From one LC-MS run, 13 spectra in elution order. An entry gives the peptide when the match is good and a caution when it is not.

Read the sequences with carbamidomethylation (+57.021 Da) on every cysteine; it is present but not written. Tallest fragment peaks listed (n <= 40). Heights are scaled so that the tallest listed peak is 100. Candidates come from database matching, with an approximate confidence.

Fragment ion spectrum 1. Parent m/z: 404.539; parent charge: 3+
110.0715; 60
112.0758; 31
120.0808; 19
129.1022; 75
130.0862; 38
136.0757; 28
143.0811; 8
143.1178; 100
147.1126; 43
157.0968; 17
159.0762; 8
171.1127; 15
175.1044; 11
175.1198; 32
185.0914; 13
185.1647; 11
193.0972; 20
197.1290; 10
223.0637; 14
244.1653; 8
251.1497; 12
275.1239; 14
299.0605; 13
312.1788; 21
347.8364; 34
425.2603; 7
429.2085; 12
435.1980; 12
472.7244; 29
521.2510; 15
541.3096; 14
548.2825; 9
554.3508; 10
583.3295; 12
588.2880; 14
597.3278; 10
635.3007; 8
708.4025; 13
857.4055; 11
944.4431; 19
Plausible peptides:
- GIPSSNDHGSLK - 90%
Modifications: none
Interpreted peaks:
110.0715,imm(H)
129.1022,y1-18
130.0862,y1-17
143.1178,a2
147.1126,y1
157.0968,internal PS-28
171.1127,b2
185.0914,internal PS
347.8364,y10^3
429.2085,y8^2
472.7244,y9^2
521.2510,y10^2
541.3096,y5
857.4055,y8
944.4431,y9

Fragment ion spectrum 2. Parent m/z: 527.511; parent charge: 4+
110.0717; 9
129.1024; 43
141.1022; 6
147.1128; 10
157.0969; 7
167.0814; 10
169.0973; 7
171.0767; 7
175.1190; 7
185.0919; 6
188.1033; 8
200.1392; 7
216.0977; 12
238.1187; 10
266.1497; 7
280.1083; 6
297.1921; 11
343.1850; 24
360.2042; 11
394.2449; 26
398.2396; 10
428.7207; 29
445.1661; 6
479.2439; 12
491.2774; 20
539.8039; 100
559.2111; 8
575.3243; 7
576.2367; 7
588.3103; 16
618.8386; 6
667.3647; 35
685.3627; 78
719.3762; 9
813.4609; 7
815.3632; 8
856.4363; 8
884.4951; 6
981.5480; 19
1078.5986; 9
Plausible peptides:
- NTN[+0.9840]NNQSPSAPPAKPPSTQR - 45%
- NTNN[+0.9840]NQSPSAPPAKPPSTQR - 35%
- NTNNN[+0.9840]QSPSAPPAKPPSTQR - 15%
Localization is not certain.
Interpreted peaks for the leading candidate:
141.1022,internal AP-28
157.0969,internal SP-28
167.0814,internal SP-18
169.0973,internal AP
175.1190,y1
185.0919,internal SP
188.1033,a2
200.1392,internal AK
216.0977,b2
266.1497,internal APP
297.1921,internal PAK
343.1850,y6^2
360.2042,y10^3
394.2449,internal PPAK
445.1661,b4
491.2774,y9^2
539.8039,y10^2
559.2111,b5
575.3243,y11^2
588.3103,y5
618.8386,y12^2
667.3647,y13^2
685.3627,y6
813.4609,y7
884.4951,y8
981.5480,y9
1078.5986,y10

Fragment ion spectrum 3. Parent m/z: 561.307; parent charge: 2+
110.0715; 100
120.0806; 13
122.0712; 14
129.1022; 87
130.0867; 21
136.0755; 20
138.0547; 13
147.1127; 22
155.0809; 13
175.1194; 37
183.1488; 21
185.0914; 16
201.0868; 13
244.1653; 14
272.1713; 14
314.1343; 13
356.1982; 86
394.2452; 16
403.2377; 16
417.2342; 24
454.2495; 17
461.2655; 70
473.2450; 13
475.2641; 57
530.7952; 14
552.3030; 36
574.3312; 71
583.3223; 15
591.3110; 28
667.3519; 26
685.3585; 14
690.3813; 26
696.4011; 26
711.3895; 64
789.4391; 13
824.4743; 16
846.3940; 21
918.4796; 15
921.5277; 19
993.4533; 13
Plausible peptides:
- EAPLHVAQTR - 99%
Modifications: none
Interpreted peaks:
110.0715,imm(H)
175.1194,y1
201.0868,b2
356.1982,y6^2
461.2655,y8^2
475.2641,y4
552.3030,precursor-18^2
574.3312,y5
711.3895,y6
824.4743,y7
921.5277,y8

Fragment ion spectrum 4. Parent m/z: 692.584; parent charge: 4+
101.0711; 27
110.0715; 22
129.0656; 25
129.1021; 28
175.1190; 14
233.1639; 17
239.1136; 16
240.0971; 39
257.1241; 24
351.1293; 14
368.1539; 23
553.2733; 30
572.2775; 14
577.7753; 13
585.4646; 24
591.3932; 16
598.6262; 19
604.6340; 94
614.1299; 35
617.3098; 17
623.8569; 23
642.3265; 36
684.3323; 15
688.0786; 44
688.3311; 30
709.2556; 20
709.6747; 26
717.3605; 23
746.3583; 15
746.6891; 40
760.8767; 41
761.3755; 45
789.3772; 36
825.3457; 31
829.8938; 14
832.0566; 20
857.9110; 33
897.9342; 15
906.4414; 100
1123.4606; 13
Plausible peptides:
- QQQQQSDLPGHSSYLHERPTTSSR - 90%
Modifications: none
Interpreted peaks:
101.0711,a1
110.0715,imm(H)
175.1190,y1
239.1136,b2-18
240.0971,b2-17
257.1241,b2
368.1539,b3-17
553.2733,y14^3
572.2775,y15^3
604.6340,y16^3
642.3265,y17^3
688.0786,precursor-18^4
688.3311,precursor-17^4
709.6747,y19^3
717.3605,y12^2
760.8767,y13^2
761.3755,y13^2 iso1
825.3457,b7-18
857.9110,y15^2
897.9342,y16-17^2
906.4414,y16^2

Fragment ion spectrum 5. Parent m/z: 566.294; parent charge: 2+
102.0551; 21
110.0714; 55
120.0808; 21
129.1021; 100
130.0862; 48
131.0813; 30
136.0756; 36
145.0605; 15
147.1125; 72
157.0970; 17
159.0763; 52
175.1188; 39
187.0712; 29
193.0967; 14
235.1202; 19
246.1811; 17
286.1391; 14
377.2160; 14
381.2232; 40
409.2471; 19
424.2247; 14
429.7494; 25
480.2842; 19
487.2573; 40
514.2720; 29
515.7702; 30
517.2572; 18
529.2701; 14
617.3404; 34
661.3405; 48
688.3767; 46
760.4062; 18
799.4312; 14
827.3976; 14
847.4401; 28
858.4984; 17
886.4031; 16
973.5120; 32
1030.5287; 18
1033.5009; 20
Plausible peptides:
- TGN[+0.9840]GLAHAYVK - 99%
Modifications: deamidation on N3
Interpreted peaks:
110.0714,imm(H)
129.1021,y1-18
130.0862,y1-17
131.0813,a2
136.0756,imm(Y)
147.1125,y1
159.0763,b2
246.1811,y2
286.1391,internal N[+0.9840]GL
409.2471,y3
429.7494,y8^2
480.2842,y4
487.2573,y9^2
515.7702,y10^2
617.3404,y5
688.3767,y6
886.4031,b9
973.5120,y9
1030.5287,y10

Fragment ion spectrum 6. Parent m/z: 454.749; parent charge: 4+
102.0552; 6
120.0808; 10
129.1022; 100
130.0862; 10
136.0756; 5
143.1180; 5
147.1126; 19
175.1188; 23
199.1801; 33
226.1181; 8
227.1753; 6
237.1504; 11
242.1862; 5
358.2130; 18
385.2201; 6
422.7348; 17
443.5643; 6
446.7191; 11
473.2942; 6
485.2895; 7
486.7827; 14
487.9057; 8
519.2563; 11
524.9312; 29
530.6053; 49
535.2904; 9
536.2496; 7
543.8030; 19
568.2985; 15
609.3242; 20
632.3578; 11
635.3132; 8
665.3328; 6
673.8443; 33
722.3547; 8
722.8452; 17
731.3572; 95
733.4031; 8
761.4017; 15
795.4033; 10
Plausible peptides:
- ILKDEMNKEIEAARR - 99%
Modifications: none
Interpreted peaks:
102.0552,imm(E)
175.1188,y1
199.1801,a2
227.1753,b2
237.1504,y4^2
242.1862,internal LK
358.2130,y6^2
422.7348,y7^2
473.2942,y4
486.7827,y8^2
487.9057,y12^3
530.6053,y13^3
535.2904,y9-17^2
543.8030,y9^2
568.2985,y14^3
609.3242,y10^2
665.3328,y11-17^2
673.8443,y11^2
722.3547,y12-18^2
722.8452,y12-17^2
731.3572,y12^2
795.4033,y13^2

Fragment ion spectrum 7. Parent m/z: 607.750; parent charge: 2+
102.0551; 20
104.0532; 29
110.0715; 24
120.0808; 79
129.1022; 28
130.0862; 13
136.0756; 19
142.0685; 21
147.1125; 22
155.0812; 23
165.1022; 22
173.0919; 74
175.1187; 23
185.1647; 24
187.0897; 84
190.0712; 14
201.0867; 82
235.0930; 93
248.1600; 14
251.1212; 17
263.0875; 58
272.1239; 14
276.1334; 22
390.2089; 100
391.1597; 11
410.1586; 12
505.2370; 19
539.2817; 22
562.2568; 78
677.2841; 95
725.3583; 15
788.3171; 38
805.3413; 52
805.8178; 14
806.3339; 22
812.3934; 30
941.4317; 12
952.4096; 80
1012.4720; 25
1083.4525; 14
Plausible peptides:
- MMFQDGN[+0.9840]GGTR - 99%
Modifications: deamidation on N7
Interpreted peaks:
104.0532,imm(M)
120.0808,imm(F)
175.1187,y1
235.0930,a2
263.0875,b2
276.1334,internal FQ
390.2089,y4
391.1597,internal FQD
410.1586,b3
505.2370,y5
562.2568,y6
677.2841,y7
788.3171,y8-17
805.3413,y8
952.4096,y9
1083.4525,y10

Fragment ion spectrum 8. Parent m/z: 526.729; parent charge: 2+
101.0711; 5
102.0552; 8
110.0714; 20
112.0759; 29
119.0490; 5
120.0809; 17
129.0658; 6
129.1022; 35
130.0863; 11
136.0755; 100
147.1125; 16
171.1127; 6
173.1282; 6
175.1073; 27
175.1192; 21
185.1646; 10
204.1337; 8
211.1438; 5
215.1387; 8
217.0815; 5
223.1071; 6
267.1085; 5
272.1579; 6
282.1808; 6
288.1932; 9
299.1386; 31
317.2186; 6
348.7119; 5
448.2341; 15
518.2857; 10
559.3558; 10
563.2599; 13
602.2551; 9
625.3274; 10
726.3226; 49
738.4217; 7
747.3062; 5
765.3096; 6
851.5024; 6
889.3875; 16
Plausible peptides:
- YYYDCIR - 99%
Modifications: only the fixed ones
Interpreted peaks:
136.0755,imm(Y)
175.1192,y1
299.1386,a2
448.2341,y3
563.2599,y4
726.3226,y5
889.3875,y6

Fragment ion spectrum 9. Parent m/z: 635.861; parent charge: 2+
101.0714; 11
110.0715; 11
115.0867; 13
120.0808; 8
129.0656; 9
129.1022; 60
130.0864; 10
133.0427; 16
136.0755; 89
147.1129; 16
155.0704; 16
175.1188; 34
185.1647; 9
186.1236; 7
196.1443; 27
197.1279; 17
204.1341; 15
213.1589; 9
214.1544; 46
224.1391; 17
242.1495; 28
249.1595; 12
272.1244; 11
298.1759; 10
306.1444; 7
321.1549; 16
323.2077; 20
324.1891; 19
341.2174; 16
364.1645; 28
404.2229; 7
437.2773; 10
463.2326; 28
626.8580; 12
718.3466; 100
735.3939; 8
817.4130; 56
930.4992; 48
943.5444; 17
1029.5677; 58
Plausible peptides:
- QIVLVGQETQR - 99%
Modifications: none
Interpreted peaks:
101.0714,a1
175.1188,y1
185.1647,internal IV-28
213.1589,internal IV
214.1544,a2
224.1391,b2-18
242.1495,b2
323.2077,b3-18
324.1891,b3-17
341.2174,b3
404.2229,y3
437.2773,b4-17
626.8580,precursor-18^2
718.3466,y6
817.4130,y7
930.4992,y8
1029.5677,y9

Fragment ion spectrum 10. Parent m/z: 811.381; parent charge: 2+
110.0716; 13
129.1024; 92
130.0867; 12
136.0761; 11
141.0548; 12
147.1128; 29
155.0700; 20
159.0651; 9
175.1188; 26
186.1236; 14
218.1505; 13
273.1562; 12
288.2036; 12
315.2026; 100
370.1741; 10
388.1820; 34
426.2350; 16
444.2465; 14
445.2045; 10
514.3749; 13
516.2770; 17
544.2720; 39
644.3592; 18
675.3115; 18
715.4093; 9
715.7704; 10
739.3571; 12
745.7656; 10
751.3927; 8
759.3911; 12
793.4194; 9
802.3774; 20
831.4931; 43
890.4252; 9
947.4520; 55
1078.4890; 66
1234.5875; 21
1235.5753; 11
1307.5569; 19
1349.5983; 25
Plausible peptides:
- SGKDGVMGMN[+0.9840]SIEPAK - 99%
Modifications: deamidation on N10
Interpreted peaks:
129.1024,y1-18
130.0867,y1-17
147.1128,y1
186.1236,internal GK
218.1505,y2
273.1562,b3
315.2026,y3
370.1741,b4-18
388.1820,b4
426.2350,y4-18
444.2465,y4
445.2045,b5
516.2770,a6
544.2720,b6
644.3592,y6
675.3115,b7
739.3571,y14^2
759.3911,y7
802.3774,precursor-18^2
890.4252,y8
947.4520,y9
1078.4890,y10
1234.5875,y12
1307.5569,b13
1349.5983,y13

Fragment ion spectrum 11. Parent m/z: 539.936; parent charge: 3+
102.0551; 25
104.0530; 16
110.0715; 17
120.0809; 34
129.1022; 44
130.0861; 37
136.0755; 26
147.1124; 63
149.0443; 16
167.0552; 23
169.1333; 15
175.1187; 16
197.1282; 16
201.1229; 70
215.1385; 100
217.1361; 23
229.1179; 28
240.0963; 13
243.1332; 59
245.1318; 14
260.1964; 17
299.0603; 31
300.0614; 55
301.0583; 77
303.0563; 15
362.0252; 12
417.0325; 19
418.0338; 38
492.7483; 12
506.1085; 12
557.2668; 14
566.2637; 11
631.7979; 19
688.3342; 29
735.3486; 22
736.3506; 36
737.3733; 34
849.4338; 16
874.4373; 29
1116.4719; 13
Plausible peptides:
- LELMEQHSQDFIK - 99%
Modifications: none
Interpreted peaks:
102.0551,imm(E)
104.0530,imm(M)
110.0715,imm(H)
120.0809,imm(F)
129.1022,y1-18
130.0861,y1-17
147.1124,y1
215.1385,a2
217.1361,internal LM-28
243.1332,b2
245.1318,internal LM
260.1964,y2
492.7483,y8-18^2
557.2668,y9-18^2
631.7979,y10^2
688.3342,y11^2
736.3506,b12^2
737.3733,y6
874.4373,y7

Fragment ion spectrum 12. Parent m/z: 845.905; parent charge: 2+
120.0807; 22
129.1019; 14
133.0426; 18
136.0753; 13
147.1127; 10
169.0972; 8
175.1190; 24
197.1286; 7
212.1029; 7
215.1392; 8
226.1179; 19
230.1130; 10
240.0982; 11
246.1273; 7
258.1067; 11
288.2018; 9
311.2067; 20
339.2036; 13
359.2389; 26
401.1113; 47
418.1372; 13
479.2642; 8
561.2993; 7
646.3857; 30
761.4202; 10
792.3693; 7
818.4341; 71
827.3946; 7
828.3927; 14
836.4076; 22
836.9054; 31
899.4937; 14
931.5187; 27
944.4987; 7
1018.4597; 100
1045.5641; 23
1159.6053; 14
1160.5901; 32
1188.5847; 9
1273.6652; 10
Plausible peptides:
- QECLN[+0.9840]NIGDASSLIR - 98%
Modifications: deamidation on N5
Interpreted peaks:
133.0426,imm(C(cam))
175.1190,y1
230.1130,a2
240.0982,b2-18
258.1067,b2
288.2018,y2
401.1113,b3-17
418.1372,b3
646.3857,y6
761.4202,y7
818.4341,y8
836.9054,precursor-18^2
931.5187,y9
1045.5641,y10
1160.5901,y11
1273.6652,y12

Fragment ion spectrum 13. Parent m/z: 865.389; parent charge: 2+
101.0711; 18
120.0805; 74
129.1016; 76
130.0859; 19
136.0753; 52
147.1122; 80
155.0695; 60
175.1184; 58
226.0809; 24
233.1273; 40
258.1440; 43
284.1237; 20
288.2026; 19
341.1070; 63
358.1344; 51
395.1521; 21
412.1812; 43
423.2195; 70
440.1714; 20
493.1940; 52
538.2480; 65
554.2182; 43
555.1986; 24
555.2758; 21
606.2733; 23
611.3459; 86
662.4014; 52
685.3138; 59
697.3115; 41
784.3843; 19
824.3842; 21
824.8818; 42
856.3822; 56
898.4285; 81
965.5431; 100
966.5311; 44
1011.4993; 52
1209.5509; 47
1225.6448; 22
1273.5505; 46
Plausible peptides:
- QNDVDM[+15.9949]LNVFDFEK - 99%
Modifications: oxidation on M6
Interpreted peaks:
101.0711,a1
120.0805,imm(F)
129.1016,y1-18
130.0859,y1-17
147.1122,y1
226.0809,b2-17
258.1440,y2-18
341.1070,b3-17
358.1344,b3
423.2195,y3
440.1714,b4-17
538.2480,y4
554.2182,b5-18
555.1986,b5-17
685.3138,y5
784.3843,y6
856.3822,precursor-18^2
898.4285,y7
1011.4993,y8

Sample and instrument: The biological material was derived from Homo sapiens. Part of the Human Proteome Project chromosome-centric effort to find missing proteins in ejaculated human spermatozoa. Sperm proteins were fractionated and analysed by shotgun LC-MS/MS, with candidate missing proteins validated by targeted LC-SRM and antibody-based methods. Conditions of this sample: material: ejaculated spermatozoa. Enzymatic digestion was performed using trypsin. Ion dissociation was performed by HCD.